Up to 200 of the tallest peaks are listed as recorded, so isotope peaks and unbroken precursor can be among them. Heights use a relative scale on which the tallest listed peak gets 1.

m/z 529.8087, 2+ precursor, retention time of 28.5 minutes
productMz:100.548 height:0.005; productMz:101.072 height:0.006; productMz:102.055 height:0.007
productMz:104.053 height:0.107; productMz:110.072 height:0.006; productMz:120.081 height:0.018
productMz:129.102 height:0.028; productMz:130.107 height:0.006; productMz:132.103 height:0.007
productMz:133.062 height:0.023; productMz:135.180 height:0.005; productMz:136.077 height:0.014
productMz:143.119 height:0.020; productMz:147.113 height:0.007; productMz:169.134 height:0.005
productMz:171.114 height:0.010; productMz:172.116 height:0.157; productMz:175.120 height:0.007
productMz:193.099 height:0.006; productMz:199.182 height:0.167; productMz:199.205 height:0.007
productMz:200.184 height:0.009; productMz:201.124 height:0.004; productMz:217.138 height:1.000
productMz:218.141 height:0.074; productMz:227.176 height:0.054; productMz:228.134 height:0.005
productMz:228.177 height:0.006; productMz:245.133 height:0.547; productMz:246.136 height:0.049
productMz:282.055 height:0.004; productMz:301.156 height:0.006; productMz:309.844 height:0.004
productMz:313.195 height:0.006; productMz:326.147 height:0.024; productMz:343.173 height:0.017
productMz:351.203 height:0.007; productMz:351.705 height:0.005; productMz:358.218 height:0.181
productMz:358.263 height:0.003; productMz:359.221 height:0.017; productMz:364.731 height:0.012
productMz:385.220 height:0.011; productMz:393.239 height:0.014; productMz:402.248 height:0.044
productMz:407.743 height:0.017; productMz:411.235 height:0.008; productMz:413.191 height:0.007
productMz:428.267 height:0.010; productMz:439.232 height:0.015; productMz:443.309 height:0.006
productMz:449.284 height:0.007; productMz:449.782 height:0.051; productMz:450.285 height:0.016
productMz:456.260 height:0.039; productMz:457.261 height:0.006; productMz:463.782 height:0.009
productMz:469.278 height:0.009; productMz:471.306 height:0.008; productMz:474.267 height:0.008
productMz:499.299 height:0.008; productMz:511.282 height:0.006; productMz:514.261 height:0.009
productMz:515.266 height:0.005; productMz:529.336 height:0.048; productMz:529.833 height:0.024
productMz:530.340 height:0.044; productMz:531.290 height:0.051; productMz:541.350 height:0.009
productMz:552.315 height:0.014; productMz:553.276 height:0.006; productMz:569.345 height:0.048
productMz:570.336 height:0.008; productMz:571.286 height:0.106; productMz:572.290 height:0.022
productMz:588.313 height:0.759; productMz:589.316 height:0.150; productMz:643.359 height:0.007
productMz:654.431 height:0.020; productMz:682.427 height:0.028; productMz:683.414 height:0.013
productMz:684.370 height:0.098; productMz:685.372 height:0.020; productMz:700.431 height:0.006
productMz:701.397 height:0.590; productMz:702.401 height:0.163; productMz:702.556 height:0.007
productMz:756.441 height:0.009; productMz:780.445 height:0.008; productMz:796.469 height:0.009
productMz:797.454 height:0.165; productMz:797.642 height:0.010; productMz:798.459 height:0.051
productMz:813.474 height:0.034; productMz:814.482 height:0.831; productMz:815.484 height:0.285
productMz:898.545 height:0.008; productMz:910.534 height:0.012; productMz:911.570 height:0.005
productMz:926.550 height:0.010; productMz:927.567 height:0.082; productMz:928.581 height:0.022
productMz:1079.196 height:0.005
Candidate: MILIGERIN (very high, 99%)
Theoretical neutral mass: 1057.5954 Da | Precursor mass error: +7.0 ppm | Bonds covered: 7 of 8 | Observed mass: 1057.603 Da | Residues whose order the peaks leave open: G5-E6
Assignments:
133.062	y1 +N
402.248	y3 +RI
588.313	y5 +GE
701.397	y6 +I
351.203	y6^2
814.482	y7 +L
407.743	y7^2
927.567	y8 +I
245.133	b2 +MI
358.218	b3 +L
471.306	b4 +I
813.474	b7 +GER
926.550	b8 +I
463.782	b8^2
228.134	y2-H2O
385.220	y3-NH3
514.261	y4-NH3
571.286	y5-NH3
684.370	y6-NH3
796.469	y7-H2O
797.454	y7-NH3
910.534	y8-NH3
217.138	a2
443.309	a4
143.119	int IG-CO
171.114	int IG
199.182	int IL-CO
227.176	int IL
343.173	int GER
456.260	int IGER
102.055	imm. E
104.053	imm. M
200.184	int IL-CO iso1
218.141	a2 iso1
246.136	b2 iso1
351.705	y6^2 iso1
359.221	b3 iso1
457.261	int IGER iso1
515.266	y4-NH3 iso1
572.290	y5-NH3 iso1
589.316	y5 iso1
685.372	y6-NH3 iso1
702.401	y6 iso1
798.459	y7-NH3 iso1
815.484	y7 iso1

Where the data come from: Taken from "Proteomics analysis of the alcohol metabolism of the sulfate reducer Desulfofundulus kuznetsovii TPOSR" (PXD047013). The specimen is from Desulfofundulus sp. TPOSR. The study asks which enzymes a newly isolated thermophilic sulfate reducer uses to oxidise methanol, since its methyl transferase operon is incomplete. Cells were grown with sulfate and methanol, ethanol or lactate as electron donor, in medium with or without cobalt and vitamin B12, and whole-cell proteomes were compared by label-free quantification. Sample conditions: strain: TPOSR (DSM 110707); genome: GCF_011393055.1; material: cells; treatment: methanol (20 mM) as electron donor; time: mid-exponential phase. Enzyme used for proteolysis: trypsin. Run on Orbitrap Exploris 480, fragmented with HCD.